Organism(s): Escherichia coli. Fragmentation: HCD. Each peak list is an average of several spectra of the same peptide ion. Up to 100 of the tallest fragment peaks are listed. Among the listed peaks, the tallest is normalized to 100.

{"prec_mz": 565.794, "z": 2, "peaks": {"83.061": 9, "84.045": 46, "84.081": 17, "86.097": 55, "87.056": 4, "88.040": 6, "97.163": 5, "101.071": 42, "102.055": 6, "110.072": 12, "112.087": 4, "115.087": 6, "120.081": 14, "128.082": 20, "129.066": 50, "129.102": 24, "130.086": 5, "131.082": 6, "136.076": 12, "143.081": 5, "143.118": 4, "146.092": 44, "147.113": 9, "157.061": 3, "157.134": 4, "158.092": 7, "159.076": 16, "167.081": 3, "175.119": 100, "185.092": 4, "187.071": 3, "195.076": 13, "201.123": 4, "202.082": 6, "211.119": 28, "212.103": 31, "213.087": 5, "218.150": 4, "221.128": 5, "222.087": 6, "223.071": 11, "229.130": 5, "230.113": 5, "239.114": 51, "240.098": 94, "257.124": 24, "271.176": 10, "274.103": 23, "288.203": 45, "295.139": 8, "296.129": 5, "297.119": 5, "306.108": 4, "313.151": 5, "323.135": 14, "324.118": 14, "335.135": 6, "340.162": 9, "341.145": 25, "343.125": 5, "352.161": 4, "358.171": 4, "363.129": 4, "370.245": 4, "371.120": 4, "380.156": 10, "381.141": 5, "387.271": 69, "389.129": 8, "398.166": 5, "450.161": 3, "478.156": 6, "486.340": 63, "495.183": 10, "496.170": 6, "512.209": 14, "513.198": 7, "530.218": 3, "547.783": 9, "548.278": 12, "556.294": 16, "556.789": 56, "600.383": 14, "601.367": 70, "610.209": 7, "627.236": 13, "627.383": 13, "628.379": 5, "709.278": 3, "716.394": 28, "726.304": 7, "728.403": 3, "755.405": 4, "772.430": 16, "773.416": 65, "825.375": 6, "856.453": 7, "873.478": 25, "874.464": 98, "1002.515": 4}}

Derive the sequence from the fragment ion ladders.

The precursor ion at m/z 565.794 carries charge 2+, so its neutral mass is 1129.573 Da.

y series, read from the C-terminus, starting from water plus a proton (19.018):
y1 175.119: +156.101 = R
y2 288.203: +113.084 = L/I
y3 387.271: +99.068 = V
y4 486.340: +99.069 = V
y5 601.367: +115.027 = a gap consistent with D
y6 716.394: +115.027 = D
y7 773.416: +57.022 = G
y8 874.464: +101.048 = T
y9 1002.515: +128.051 = Q
Interval from the last y ion to the full peptide (MH+): 128.07 = Q

b ions, from the N-terminus, starting at a proton (1.007):
b2 257.124: +256.117 = a gap consistent with Q + Q
b3 358.171: +101.047 = T
b5 530.218: +172.047 = a gap that may be D + G (this step gives no order)

So far the sequence reads QQTGD[115.027]VVLR, with masses in place of the unread parts. I and L are not distinguished.

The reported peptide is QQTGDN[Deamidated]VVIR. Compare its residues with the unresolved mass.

115.027: N[Deamidated], 115.027 by calculation
Total: 1129.573 Da calculated, 1129.573 Da from the precursor.

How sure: 0.99
Ion assignments: 84.05 (imm Q-17), 86.10 (imm L/I), 88.04 (imm D), 101.07 (a(1)), 112.09 (imm R-17), 131.08 (internal TG-28), 158.09 (y(1)-17), 159.08 (internal TG), 175.12 (y(1)), 212.10 (internal QT-18), 229.13 (a(2)), 230.11 (internal QT), 239.11 (b(2)-18), 240.10 (b(2)-17), 257.12 (b(2)), 271.18 (y(2)-17), 274.10 (internal TGD), 288.20 (y(2)), 340.16 (b(3)-18), 341.15 (b(3)-17), 358.17 (b(3)), 370.25 (y(3)-17), 387.27 (y(3)), 389.13 (internal TGDN[Deamidated]), 398.17 (b(4)-17), 486.34 (y(4)), 512.21 (b(5)-18), 513.20 (b(5)-17), 530.22 (b(5)), 556.79 (prec-18^2+), 601.37 (y(5)), 627.24 (b(6)-18), 716.39 (y(6)), 726.30 (b(7)-18), 755.41 (y(7)-18), 773.42 (y(7)), 825.38 (b(8)-18), 856.45 (y(8)-18), 874.46 (y(8)), 1002.52 (y(9))